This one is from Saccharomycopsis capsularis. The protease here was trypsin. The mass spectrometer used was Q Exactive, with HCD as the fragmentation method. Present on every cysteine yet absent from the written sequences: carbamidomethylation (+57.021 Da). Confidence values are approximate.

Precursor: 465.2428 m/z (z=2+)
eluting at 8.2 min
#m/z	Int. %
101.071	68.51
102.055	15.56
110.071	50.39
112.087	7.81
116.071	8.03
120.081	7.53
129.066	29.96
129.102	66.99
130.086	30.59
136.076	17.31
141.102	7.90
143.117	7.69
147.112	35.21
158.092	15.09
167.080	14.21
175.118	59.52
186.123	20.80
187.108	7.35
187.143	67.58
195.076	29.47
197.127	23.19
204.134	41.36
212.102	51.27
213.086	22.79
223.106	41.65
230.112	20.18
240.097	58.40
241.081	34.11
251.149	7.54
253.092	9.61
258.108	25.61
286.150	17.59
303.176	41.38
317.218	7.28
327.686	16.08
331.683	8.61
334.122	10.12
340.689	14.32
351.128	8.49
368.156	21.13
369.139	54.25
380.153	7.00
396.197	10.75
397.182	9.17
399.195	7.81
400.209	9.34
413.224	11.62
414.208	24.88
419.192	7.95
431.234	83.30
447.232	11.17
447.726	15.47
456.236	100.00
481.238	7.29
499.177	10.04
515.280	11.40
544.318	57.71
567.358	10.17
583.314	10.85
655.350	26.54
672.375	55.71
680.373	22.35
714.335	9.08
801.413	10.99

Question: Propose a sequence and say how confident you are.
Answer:
1. QEQIQQR: 99%

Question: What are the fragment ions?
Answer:
* 101.071 = a1
* 102.055 = imm E
* 112.087 = imm R-NH3
* 158.092 = y1-NH3
* 175.118 = y1
* 230.112 = a2
* 240.097 = b2-H2O
* 241.081 = b2-NH3
* 258.108 = b2
* 286.150 = y2-NH3
* 303.176 = y2
* 368.156 = b3-H2O
* 369.139 = b3-NH3
* 413.224 = y3-H2O
* 414.208 = y3-NH3
* 431.234 = y3
* 456.236 = precursor-H2O++
* 481.238 = b4-H2O
* 544.318 = y4
* 655.350 = y5-NH3
* 672.375 = y5
* 801.413 = y6

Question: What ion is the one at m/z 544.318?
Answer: m/z 544.318 is identified as y4, representing the last 4 residues (IQQR), charge 1+.

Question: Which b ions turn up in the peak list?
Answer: b2.